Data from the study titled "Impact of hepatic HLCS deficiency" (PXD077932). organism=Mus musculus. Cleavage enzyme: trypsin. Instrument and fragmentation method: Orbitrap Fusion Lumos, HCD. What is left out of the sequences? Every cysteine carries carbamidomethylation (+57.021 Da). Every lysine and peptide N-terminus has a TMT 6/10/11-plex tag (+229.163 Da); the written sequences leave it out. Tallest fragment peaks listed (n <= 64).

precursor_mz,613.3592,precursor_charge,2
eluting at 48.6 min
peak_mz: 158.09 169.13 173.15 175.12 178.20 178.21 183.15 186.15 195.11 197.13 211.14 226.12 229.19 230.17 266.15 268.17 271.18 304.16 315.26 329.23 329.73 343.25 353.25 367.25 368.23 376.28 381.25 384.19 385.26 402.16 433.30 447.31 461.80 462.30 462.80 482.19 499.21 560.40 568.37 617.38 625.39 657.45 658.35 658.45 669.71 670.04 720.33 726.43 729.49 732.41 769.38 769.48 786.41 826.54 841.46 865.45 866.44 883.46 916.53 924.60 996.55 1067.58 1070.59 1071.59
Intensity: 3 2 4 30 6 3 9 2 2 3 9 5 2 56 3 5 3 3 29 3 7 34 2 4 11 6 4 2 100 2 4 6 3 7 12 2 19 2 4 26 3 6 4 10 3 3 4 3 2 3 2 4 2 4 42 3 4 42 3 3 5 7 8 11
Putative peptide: LPQGTDPLR, high, 99%
PTMs: only the fixed ones; Elemental formula: C51[13C]4H93N14[15N]O16; Cleavages seen: 7 of 8; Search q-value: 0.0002; Protein: Beta-mannosidase (Manba, Q8K2I4); Taxon: Mus musculus; Stretches of unproven order: P7-L8
Explained peaks:
* 385.26 = y3
* 230.17 = tag ion
* 883.46 = y8
* 841.46 = b6
* 343.25 = b1
* 175.12 = y1
* 315.26 = a1
* 499.21 = internal PQGTD
* 368.23 = y3-NH3
* 211.14 = internal PL
* 183.15 = internal PL-CO
* 226.12 = internal PQ
* 367.25 = y3-H2O
* 568.37 = b3
* 658.35 = y6
* 866.44 = y8-NH3
* 158.09 = y1-NH3
* 271.18 = y2-NH3
* 865.45 = y8-H2O
* 625.39 = b4
* 726.43 = b5
* 786.41 = y7
* 769.38 = y7-NH3
* 384.19 = internal PQGT
* 402.16 = internal QGTD